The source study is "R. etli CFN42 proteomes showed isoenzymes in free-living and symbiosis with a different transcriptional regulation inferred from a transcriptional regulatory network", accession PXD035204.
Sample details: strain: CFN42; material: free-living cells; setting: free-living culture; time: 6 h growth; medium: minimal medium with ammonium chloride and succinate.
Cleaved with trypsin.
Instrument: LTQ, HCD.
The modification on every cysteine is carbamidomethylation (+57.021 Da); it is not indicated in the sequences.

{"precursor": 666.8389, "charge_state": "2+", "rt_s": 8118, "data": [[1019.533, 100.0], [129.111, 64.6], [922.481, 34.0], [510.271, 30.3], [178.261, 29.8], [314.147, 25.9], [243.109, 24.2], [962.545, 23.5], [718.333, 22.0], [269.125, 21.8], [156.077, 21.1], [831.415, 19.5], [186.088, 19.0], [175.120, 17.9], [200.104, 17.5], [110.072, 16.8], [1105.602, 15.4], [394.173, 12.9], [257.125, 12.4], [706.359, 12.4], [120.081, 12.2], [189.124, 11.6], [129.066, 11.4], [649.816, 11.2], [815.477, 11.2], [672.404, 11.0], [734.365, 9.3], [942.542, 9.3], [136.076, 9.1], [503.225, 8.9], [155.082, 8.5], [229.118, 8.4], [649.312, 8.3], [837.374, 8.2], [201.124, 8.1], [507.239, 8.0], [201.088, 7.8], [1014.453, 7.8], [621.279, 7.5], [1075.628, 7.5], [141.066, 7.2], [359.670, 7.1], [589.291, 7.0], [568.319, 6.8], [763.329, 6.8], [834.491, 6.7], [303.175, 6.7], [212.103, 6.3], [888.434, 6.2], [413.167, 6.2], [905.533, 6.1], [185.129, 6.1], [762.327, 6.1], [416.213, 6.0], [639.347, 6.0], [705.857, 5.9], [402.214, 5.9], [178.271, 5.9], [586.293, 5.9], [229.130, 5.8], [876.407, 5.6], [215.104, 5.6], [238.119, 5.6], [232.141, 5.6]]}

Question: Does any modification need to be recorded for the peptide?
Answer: Negative.

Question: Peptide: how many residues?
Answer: Number of residues: 13.

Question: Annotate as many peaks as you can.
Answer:
- y2, 189.124
- y6, 639.347
- y8, 922.481
- y9, 1019.533
- y9++, 510.271
- b2, 129.066
- b3, 200.104
- b4, 314.147
- b5-NH3, 394.173
- b10-NH3, 1014.453
- b10-H2O++, 507.239
- int(GAN), 243.109
- int(PPWAH), 589.291
- int(PWAHE), 621.279
- int(PPWAHE), 718.333
- int(PWAHEI), 734.365
- H immonium, 110.072

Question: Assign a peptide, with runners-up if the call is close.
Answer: AGANPPWAHEIGL
Chance of being right: 0.99
Competing matches: -